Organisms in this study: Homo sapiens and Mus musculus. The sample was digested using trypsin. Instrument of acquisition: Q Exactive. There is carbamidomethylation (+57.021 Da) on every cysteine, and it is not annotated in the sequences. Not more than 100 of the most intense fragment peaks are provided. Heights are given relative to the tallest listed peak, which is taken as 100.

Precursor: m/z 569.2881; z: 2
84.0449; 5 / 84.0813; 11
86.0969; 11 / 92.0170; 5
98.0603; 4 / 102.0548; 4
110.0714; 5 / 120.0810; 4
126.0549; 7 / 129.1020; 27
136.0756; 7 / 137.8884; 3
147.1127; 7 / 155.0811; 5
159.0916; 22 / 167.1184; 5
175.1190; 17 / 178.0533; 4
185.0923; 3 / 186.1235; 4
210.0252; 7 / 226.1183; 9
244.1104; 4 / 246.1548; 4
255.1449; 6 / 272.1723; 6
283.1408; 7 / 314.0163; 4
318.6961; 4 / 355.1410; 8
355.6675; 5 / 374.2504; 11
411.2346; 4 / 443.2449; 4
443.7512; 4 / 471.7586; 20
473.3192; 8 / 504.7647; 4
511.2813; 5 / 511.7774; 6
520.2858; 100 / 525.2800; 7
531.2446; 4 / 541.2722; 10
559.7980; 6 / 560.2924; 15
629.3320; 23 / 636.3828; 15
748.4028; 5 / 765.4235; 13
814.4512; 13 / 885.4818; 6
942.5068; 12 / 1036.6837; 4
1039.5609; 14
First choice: EGWEYVKAR, probability 99%
Mods: none; Chemical formula: C52H76N14O15; Precursor mass error: +0.2 ppm; Matched intensity: 25%; Bonds covered: 7 of 8; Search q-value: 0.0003; Protein match: MICOS complex subunit MIC13 (MICOS13, Q5XKP0); Residues: 108-116; Species: Homo sapiens
Interpreted peaks:
175.1190: y1+
246.1548: y2+
374.2504: y3+
473.3192: y4+
636.3828: y5+
318.6961: y5++
765.4235: y6+
504.7647: y8++
748.4028: y6-NH3+
355.1410: b3-H2O+
102.0548: a1+
84.0449: imm(E-H2O)
84.0813: imm(K-NH3)
136.0756: imm(Y)
159.0916: imm(W)